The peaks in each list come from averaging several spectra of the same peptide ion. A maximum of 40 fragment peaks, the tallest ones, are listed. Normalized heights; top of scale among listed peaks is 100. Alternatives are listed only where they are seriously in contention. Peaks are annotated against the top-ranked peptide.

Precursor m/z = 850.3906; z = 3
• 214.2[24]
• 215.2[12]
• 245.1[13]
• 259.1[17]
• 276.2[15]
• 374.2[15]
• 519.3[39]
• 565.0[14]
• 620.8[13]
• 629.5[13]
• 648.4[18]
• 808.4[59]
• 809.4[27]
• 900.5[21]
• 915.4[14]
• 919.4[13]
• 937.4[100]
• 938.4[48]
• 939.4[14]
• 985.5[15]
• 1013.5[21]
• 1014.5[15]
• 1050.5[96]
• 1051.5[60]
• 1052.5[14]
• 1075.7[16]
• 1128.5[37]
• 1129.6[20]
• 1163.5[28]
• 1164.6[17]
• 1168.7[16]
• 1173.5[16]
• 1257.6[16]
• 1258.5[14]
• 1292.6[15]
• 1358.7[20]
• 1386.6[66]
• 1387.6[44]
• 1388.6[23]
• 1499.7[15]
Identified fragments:
| m/z | ion |
|---|---|
| 276.2 | y2 +TR |
| 519.3 | y4 +GW |
| 648.4 | y5 +E |
| 808.4 | y6 +C[+57.0215] |
| 937.4 | y7 +E |
| 1050.5 | y8 +I |
| 1163.5 | y9 +I |
| 1292.6 | y10 +E |
| 1075.7 | y17++ |
| 1168.7 | y19++ +AD |
| 214.2 | b2 +VN |
| 900.5 | b8 |
| 1013.5 | b9 +I |
| 1128.5 | b10 +D |
| 565.0 | b10++ |
| 1257.6 | b11 +E |
| 629.5 | b11++ |
| 1386.6 | b12 +E |
| 1499.7 | b13 +I |
| 259.1 | y2-NH3 |
| 919.4 | y7-H2O |
| 985.5 | a9 |
| 620.8 | b11-NH3++ or b11-H2O++ |
| 809.4 | y6 iso1 |
| 938.4 | y7 iso1 |
| 1014.5 | b9 iso1 |
| 1051.5 | y8 iso1 |
| 1129.6 | b10 iso1 |
| 1164.6 | y9 iso1 |
| 1258.5 | b11 iso1 |
| 1387.6 | b12 iso1 |
Peptide call: VNADDRTQIDEEIIEC[+57.0215]EGWTR
Estimated probability: 99%
Formula: C105H165N31O41S; Intensity explained: 87%; Bond coverage: 13 of 20; Protein: Cytoplasmic alpha-amylase (amyA, P26612); Position in protein: 120-140; Taxon: Escherichia coli

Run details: Material from Escherichia coli was analysed. Fragmentation by HCD. Fragment masses are of low resolution, good to about 0.5 m/z.